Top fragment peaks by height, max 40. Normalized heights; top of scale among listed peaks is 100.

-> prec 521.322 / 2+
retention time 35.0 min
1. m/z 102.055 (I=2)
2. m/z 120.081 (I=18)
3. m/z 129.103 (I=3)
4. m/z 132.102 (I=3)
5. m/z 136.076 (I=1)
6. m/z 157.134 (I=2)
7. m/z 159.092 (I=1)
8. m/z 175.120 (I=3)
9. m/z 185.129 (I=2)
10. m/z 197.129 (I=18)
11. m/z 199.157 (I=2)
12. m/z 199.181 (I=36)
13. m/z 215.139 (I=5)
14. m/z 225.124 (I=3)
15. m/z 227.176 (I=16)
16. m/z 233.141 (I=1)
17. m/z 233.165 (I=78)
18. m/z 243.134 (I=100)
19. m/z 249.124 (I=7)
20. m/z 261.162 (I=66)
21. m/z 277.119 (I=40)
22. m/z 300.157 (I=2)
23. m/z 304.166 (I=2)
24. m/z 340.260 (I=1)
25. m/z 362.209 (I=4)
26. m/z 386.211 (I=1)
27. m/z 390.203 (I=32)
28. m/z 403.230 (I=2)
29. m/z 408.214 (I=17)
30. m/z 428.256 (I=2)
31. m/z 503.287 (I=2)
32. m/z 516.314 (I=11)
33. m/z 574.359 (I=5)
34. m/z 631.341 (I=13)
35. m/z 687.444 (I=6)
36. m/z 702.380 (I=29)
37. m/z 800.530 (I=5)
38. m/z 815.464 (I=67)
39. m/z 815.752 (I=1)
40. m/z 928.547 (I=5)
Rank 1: LILADLVER - 0.99
Share of listed intensity explained: 31%; Source protein: Conserved hypothetical archaeal protein (MMP0312, Q6M0F9); Protein positions: 12-20; Organism: Methanococcus maripaludis; Neutral mass: 1040.629 Da; Peptide ends: one end was not made by the enzyme
Labelled peaks:
102.06,imm E
175.12,y1
199.18,a2
227.18,b2
300.16,internal LAD
304.17,y2
340.26,b3
403.23,y3
516.31,y4
631.34,y5
702.38,y6
815.46,y7
928.55,y8

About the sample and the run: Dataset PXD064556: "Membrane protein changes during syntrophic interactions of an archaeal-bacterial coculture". Species in the dataset: Nitratidesulfovibrio vulgaris str. Hildenborough and Methanococcus maripaludis S2. Sample conditions: treatment: monoculture; material: whole cells; medium: CCMA medium, anaerobic, 37 °C; time: stationary phase. Proteins were subjected to digestion with trypsin. Precursors were fragmented using HCD; instrument: Orbitrap Exploris 480.